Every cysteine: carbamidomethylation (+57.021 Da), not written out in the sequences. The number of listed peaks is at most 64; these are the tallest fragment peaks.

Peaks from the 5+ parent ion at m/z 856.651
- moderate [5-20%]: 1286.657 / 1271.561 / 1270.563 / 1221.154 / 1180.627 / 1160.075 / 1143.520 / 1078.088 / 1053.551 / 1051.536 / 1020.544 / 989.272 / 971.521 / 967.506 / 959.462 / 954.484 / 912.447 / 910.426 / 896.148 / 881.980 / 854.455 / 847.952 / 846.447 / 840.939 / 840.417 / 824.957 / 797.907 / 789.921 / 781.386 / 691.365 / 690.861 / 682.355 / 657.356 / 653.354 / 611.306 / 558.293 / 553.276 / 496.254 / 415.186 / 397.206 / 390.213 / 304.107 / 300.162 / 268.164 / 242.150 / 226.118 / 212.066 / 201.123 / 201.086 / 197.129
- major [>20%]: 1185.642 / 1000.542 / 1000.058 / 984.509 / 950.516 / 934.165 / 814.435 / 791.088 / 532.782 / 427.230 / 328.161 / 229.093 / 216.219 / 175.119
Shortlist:
1) NNVVSVNKEPVAEVDIMATNGVVHAISSVLQPPANRPQER (prob. 99%)
Modified residues: none
Intensity explained: 58%
Backbone bonds with an ion: 19 of 39
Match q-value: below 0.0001
Protein match: Transforming growth factor-beta-induced protein ig-h3 (TGFBI, P55906)
Protein's organism: Bos taurus
Observed mass: 4278.219 Da
Peak annotations: y1 (175.119), PV internal (197.129), AE internal (201.086), IS internal (201.123), b2-NH3 (212.066), QP internal (226.118), b2 (229.093), LQ internal (242.150), PVA internal (268.164), a3 (300.162), b3 (328.161), EPVA internal (397.206), b4 (427.230), b5-H2O (496.254), y9²⁺ (532.782), PVAEVD internal (611.306), y11²⁺ (653.354), b13²⁺ (690.861), b13²⁺+i (691.365), y14²⁺ (789.921), b15²⁺ (797.907), y23³⁺ (814.435), b16²⁺ (854.455), y16²⁺ (881.980), y26³⁺ (934.165), y17²⁺ (950.516), y8 (967.506), b9 (984.509), y20²⁺ (1078.088), b11 (1180.627), y22²⁺ (1185.642), y23²⁺ (1221.154)

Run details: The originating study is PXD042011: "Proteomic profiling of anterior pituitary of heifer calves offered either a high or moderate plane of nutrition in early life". Derived from Bos taurus. The sample: material: anterior pituitary; time: 21 weeks of age. Proteins were digested with trypsin. Instrument = Q Exactive HF; fragmentation = HCD.